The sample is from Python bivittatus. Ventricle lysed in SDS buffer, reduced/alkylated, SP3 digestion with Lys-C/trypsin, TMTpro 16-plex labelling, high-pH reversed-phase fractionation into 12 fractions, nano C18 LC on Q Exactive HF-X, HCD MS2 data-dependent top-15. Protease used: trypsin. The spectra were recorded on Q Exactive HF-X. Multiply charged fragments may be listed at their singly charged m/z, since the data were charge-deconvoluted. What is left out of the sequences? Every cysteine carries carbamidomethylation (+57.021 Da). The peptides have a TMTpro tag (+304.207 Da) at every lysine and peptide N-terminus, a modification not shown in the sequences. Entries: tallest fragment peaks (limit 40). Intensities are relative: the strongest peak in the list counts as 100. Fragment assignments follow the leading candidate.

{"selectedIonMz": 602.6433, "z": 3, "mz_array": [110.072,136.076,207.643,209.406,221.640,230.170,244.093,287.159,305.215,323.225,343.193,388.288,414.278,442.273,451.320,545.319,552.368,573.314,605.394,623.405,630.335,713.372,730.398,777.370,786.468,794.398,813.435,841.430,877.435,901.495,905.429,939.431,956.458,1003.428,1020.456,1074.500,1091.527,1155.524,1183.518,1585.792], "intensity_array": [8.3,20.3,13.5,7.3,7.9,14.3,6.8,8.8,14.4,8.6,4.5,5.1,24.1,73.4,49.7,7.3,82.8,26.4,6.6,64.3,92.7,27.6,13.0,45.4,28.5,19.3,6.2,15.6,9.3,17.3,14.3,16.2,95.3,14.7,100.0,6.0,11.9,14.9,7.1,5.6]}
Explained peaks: b6 at 1020.46; b6-CH4SO at 956.46; b3 at 630.34; y2 at 552.37; b1 at 442.27; y3 at 623.41; y1 at 451.32; b4 at 777.37; y4 at 786.47; b4-CH4SO at 713.37; b2 at 573.31; a1 at 414.28; imm(Y) at 136.08; y5 at 901.50; b5-CH4SO at 841.43; a7 at 1155.52; b6-NH3 at 1003.43; whole tag at 305.22; b5 at 905.43; a5 at 877.44; b2 2+ at 287.16; imm(H) at 110.07; b1 2+ at 221.64; a2 at 545.32; b7 at 1183.52; internal QD at 244.09; y3-H2O at 605.39
Possible identities:
1) HMGM[+15.9949]QDYATK (0.99)
Modifications: oxidation on M4
Formula: C65[13C]14H126N16[15N]4O23S2
Calculated monoisotopic mass: 1804.9097 Da
Precursor error: -0.9 ppm
Intensity explained: 87%
Protein: Isocitrate dehydrogenase [NAD] subunit, mitochondrial (IDH3A, A0A9F3QTZ4)
Protein positions: 317-326
Neutral mass: 1804.908 Da
Order not fixed by the main ion series: none